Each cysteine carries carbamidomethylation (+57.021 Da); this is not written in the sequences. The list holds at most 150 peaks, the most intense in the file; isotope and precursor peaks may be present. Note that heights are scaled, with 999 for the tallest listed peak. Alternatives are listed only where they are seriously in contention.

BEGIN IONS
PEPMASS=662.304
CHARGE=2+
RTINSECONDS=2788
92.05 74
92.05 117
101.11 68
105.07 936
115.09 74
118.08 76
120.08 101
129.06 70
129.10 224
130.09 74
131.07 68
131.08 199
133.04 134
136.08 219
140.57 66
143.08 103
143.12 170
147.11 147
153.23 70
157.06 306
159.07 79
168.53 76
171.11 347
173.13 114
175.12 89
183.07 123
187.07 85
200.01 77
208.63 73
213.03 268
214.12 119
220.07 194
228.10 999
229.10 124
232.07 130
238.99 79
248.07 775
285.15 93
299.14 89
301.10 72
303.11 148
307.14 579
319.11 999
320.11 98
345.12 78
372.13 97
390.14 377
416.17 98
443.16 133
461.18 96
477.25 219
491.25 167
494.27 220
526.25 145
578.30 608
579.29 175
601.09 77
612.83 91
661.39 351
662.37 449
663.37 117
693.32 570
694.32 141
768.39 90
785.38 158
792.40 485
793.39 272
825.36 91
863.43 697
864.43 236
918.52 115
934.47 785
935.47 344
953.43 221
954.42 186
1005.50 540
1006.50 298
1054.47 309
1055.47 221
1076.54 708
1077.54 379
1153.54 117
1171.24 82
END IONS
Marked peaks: imm(K) 101.11, AA-CO internal 115.09, y1-H2O 129.10, y1-NH3 130.09, TG-CO internal 131.08, imm(C(cam)) 133.04, AA internal 143.08, AV-CO internal 143.12, y1 147.11, TG internal 159.07, AV internal 171.11, AAA internal 214.12, a2 220.07, CA internal 232.07, b2 248.07, AAAA internal 285.15, b3-H2O 301.10, CAA internal 303.11, y2 307.14, b3 319.11, b3 M+1 320.11, b4-H2O 372.13, b4 390.14, b5-H2O 443.16, b5 461.18, y4 477.25, y5 578.30, y6 693.32, y6 M+1 694.32, y7 792.40, y8 863.43, y8 M+1 864.43, y9 934.47, y9 M+1 935.47, y10 1005.50, y10 M+1 1006.50, y11 1076.54, y11 M+1 1077.54
ID: SCAAAAVDTGLCK
Conf.: 99%
Calculated monoisotopic mass: 1322.5959 Da | Explained intensity: 59% | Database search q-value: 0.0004 | Order not fixed by the main ion series: S1-C2, G10-L11

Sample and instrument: Experimental condition: organism: bacterioplankton community (unclassified bacteria); material: seawater, 0.2-3 µm filter fraction (free-living bacteria); setting: coastal North Sea, 1 m depth, spring phytoplankton bloom; time: sampling day 7; time of day: 9 pm (late); fraction: gel slice 19. The digesting enzyme was trypsin. Acquisition: HCD on Q Exactive.